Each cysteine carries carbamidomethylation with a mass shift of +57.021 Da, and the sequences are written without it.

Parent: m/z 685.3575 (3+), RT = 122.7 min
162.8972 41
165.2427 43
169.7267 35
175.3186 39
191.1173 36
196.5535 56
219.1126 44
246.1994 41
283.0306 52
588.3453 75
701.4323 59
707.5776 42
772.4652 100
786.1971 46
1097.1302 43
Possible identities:
- FAESEVGAYNTIALTALQR: 0.60
Fragment assignments: 588.3453 = y5 | 701.4323 = y6 +L | 772.4652 = y7 +A | 219.1126 = b2 +FA | 191.1173 = a2

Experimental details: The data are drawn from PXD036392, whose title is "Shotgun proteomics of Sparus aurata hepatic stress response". Taxon: Sparus aurata. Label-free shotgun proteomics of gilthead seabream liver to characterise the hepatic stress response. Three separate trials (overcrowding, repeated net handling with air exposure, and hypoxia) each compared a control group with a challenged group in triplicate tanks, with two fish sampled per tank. The sample: material: liver; trial: overcrowding; time: 54 days. The proteins had been digested by trypsin. MS/MS acquired on Q Exactive.